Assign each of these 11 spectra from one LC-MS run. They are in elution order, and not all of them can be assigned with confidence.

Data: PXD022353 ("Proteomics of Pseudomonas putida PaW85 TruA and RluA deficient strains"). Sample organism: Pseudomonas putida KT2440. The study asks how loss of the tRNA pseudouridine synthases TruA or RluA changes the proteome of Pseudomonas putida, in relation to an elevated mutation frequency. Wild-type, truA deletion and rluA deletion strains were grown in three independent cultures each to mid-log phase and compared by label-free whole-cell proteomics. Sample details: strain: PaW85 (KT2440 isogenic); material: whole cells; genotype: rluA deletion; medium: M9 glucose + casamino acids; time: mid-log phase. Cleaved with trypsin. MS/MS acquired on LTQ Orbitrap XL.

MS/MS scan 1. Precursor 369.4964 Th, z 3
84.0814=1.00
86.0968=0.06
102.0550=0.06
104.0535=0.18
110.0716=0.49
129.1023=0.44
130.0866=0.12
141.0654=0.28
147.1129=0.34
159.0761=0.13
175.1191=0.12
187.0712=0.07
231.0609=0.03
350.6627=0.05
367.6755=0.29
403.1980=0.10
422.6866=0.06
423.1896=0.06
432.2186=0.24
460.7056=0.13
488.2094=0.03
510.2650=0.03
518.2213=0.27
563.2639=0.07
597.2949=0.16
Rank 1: ADDAHSAYEK
How sure: 0.99
Chemical formula: C46H67N13O19
Mass error: -0.2 ppm
Organism: Pseudomonas putida
Fragment ions:
147.1129,y1
510.2650,y4
597.2949,y5
367.6755,y6++
403.1980,y7++
460.7056,y8++
518.2213,y9++
187.0712,b2
129.1023,y1-H2O
130.0866,y1-NH3
159.0761,a2
231.0609,internal-DD
84.0814,imm K-NH3
102.0550,imm E
110.0716,imm H

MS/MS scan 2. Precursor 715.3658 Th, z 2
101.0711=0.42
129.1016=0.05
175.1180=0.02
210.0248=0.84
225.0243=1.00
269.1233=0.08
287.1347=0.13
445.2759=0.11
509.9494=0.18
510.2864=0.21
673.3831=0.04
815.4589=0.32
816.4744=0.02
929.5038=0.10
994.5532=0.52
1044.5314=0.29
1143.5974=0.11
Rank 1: ASQVDGAQLDGQLK
How sure: 0.90
Chemical formula: C59H100N18O23
Mass error: -2.7 ppm
Organism: Pseudomonas putida
Fragment ions:
445.2759,y4
673.3831,y6
929.5038,y9
1044.5314,y10
1143.5974,y11
287.1347,b3
129.1016,y1-H2O
269.1233,b3-H2O
101.0711,imm Q

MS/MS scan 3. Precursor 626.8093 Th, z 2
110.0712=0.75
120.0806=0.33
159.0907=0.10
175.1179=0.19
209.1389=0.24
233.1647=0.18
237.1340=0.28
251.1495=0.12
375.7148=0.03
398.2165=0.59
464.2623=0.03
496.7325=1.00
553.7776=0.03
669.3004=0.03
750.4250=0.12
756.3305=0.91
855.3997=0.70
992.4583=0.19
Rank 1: FLHVSSMFER
How sure: 0.99
Chemical formula: C57H85N15O15S
Mass error: -2.4 ppm
Organism: Pseudomonas putida
Fragment ions:
175.1179,y1
669.3004,y5
756.3305,y6
855.3997,y7
992.4583,y8
496.7325,y8++
398.2165,b3
233.1647,a2
209.1389,internal-HV-CO
237.1340,internal-HV
251.1495,internal-LH
110.0712,imm H
120.0806,imm F

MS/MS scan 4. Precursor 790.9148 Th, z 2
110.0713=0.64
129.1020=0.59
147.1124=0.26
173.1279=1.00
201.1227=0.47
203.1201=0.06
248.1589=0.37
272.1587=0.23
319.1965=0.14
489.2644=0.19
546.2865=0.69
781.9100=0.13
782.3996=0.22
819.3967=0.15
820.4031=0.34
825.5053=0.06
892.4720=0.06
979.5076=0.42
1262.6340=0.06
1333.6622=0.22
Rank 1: RYLNTIMSPWATK
How sure: 0.99
Chemical formula: C72H113N19O19S
Mass error: -1.9 ppm
Organism: Pseudomonas putida
Fragment ions:
147.1124,y1
248.1589,y2
319.1965,y3
820.4031,y7
892.4720,b7
979.5076,b8
1262.6340,b10
1333.6622,b11
129.1020,y1-H2O
781.9100,parent-H2O++
782.3996,parent-NH3++

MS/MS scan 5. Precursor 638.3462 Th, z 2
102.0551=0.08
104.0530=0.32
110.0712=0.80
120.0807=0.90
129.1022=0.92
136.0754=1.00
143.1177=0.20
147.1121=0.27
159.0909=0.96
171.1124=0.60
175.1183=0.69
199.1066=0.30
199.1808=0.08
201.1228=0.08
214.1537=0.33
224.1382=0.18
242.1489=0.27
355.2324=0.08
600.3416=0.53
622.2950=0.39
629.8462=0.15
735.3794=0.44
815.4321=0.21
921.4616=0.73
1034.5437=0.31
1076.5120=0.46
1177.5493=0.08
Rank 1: QLIWLTC[+57.0215]SVR
How sure: 0.50
Alternative assignments: QLLWITC[+57.0215]SVR (0.50)
These differ only by I and L, which have the same mass.
Fragment ions (best match):
175.1183,y1
622.2950,y5
735.3794,y6
921.4616,y7
1034.5437,y8
242.1489,b2
355.2324,b3
224.1382,b2-H2O
214.1537,a2
159.0909,imm W

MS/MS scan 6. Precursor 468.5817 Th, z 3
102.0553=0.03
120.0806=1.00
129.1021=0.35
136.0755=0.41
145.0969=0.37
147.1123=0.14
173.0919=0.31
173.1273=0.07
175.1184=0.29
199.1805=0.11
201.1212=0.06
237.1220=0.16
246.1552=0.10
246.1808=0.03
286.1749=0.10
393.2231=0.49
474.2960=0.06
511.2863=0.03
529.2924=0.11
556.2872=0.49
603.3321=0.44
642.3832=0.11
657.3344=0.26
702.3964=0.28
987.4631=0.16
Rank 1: TAILSGGFTYFAR
How sure: 0.99
Chemical formula: C66H98N16O18
Mass error: -0.9 ppm
Organism: Pseudomonas putida
Fragment ions:
175.1184,y1
246.1552,y2
393.2231,y3
556.2872,y4
657.3344,y5
173.0919,b2
286.1749,b3
987.4631,y9-H2O
145.0969,a2
173.1273,internal-LS-CO
201.1212,internal-LS
120.0806,imm F
136.0755,imm Y

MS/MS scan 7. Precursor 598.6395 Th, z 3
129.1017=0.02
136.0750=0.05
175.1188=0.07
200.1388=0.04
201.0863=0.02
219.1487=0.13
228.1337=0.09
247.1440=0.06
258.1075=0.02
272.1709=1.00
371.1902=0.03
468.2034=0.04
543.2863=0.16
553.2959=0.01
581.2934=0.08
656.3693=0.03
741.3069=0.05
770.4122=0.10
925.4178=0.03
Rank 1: FVESYDIAVNLGVDPR
How sure: 0.99
Chemical formula: C81H124N20O26
Mass error: -1.6 ppm
Organism: Pseudomonas putida
Fragment ions:
175.1188,y1
272.1709,y2
543.2863,y5
656.3693,y6
770.4122,y7
247.1440,b2
741.3069,b6
219.1487,a2
200.1388,internal-NL-CO
228.1337,internal-NL
136.0750,imm Y

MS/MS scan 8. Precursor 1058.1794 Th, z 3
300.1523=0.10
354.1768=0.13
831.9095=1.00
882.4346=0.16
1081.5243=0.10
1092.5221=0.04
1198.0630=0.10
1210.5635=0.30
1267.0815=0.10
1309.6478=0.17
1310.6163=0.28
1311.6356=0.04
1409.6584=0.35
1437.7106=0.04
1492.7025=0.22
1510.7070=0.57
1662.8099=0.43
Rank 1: ADILVEHGAADSMVTPQQVEAFKAEMDAAK
How sure: 0.90
Chemical formula: C136H218N36O47S2
Mass error: -1.7 ppm
Organism: Pseudomonas putida
Fragment ions:
1081.5243,y10
1210.5635,y11
1309.6478,y12
1437.7106,y13
1662.8099,y15
831.9095,y15++
882.4346,y16++
1198.0630,y23++
300.1523,b3
1092.5221,b11
1310.6163,b13
1409.6584,b14
1510.7070,b15
1492.7025,b15-H2O
354.1768,internal-PQQ

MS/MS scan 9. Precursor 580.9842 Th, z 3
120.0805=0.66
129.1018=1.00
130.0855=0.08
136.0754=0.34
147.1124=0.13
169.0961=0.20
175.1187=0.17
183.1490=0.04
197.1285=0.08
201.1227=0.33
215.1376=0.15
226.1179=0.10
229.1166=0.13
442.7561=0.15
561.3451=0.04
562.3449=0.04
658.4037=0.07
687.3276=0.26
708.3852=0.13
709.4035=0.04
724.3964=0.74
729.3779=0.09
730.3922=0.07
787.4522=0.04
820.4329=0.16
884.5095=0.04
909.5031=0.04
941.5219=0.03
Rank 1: KLGDDSALGPELGDLLK
How sure: 0.90
Chemical formula: C76H129N19O27
Mass error: +0.1 ppm
Organism: Pseudomonas putida
Fragment ions:
147.1124,y1
658.4037,y6
787.4522,y7
884.5095,y8
442.7561,y8++
941.5219,y9
687.3276,b7
129.1018,y1-H2O
130.0855,y1-NH3

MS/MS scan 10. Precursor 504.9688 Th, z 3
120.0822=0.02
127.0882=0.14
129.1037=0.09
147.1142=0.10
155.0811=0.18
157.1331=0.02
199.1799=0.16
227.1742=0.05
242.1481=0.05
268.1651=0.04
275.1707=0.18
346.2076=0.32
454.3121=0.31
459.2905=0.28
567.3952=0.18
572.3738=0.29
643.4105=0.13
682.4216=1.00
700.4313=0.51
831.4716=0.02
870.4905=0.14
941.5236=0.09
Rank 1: RLLALDMGALIAGAK
How sure: 0.99
Chemical formula: C67H121N19O18S
Mass error: -0.8 ppm
Organism: Pseudomonas putida
Fragment ions:
147.1142,y1
275.1707,y3
346.2076,y4
459.2905,y5
572.3738,y6
643.4105,y7
700.4313,y8
831.4716,y9
454.3121,b4
567.3952,b5
682.4216,b6
870.4905,b8
941.5236,b9
127.0882,b2-NH3++
199.1799,internal-LL-CO
227.1742,internal-LL
242.1481,internal-GAL

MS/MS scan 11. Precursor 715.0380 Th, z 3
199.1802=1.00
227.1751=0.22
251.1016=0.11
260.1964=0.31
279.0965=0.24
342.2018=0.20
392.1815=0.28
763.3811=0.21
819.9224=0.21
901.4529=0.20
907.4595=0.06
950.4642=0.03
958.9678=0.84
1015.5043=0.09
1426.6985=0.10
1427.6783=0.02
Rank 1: LIDYLVDEFKKESGMDLK
How sure: 0.90
Chemical formula: C97H155N21O31S
Mass error: +0.1 ppm
Organism: Pseudomonas putida
Fragment ions:
260.1964,y2
907.4595,y8
1426.6985,y12
763.3811,y13++
819.9224,y14++
901.4529,y15++
958.9678,y16++
1015.5043,y17++
227.1751,b2
342.2018,b3
199.1802,a2
251.1016,internal-DY-CO
279.0965,internal-DY
392.1815,internal-IDY